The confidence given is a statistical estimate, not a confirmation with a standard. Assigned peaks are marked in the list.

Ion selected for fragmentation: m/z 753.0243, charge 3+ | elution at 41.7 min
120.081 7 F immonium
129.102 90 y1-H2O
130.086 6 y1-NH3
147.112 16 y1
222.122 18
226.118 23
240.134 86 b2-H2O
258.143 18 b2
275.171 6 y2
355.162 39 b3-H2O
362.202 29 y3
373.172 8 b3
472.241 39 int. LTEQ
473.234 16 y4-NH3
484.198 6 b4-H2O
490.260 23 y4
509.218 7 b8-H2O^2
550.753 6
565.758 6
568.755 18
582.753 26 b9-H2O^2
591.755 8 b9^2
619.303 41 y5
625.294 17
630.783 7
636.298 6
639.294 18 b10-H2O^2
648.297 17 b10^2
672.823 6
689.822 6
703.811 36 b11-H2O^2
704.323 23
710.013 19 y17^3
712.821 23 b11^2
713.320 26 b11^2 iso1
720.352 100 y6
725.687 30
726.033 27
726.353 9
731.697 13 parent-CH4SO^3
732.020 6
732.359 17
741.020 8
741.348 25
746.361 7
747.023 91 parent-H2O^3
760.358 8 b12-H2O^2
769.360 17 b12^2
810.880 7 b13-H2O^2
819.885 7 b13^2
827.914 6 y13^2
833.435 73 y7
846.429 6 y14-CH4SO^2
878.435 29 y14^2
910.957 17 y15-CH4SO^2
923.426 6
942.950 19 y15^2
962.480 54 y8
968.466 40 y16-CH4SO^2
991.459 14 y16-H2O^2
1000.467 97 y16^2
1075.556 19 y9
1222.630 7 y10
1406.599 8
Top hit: EKDETM(ox)REFLELTEQSQK, very strong
Elemental formula: C94H153N25O37S
Theoretical neutral mass: 2256.0580 Da
Explained intensity: 82%
Measured neutral mass: 2256.051 Da

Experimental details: The sample under study is from Homo sapiens. Digested with trypsin. These are HCD spectra.